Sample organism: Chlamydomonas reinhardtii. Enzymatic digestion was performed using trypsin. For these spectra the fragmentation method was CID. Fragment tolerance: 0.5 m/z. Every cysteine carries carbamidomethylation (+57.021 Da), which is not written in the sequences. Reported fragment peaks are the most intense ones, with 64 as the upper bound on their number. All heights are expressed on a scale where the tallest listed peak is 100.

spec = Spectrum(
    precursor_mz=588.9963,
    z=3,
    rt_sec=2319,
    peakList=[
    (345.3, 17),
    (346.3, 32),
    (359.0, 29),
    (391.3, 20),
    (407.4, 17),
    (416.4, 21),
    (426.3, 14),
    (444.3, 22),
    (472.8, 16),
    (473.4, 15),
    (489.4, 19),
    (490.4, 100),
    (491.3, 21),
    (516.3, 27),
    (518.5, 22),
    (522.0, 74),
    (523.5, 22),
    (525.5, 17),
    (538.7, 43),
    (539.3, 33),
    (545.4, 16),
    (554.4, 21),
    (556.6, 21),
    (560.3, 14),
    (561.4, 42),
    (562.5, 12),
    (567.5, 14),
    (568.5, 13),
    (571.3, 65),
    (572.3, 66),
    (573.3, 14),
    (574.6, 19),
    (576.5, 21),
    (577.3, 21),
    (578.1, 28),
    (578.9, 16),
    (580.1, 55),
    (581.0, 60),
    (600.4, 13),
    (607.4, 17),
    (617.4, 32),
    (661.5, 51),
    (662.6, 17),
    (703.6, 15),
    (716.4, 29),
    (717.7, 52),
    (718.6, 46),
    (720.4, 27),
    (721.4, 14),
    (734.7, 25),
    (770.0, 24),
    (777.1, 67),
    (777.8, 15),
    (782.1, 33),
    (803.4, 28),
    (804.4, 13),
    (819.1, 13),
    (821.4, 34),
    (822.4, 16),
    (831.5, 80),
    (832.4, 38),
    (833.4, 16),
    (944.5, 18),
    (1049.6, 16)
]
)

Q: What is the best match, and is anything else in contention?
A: SDKLYLTIDVQDVKK
Conf.: almost certain

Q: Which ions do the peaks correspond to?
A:
mz,ion
416.4,y7^2
444.3,b4
472.8,y8^2
489.4,y4
522.0,y13^3
523.5,y9^2
525.5,b9^2
580.1,y10^2
600.4,y5-NH3
607.4,b5
617.4,y5
661.5,y11^2
716.4,y6
717.7,y12^2
720.4,b6
721.4,b6 13C
782.1,y13^2
803.4,b7-H2O
804.4,b7-H2O 13C
821.4,b7
822.4,b7 13C
831.5,y7
832.4,y7 13C
944.5,y8
1049.6,b9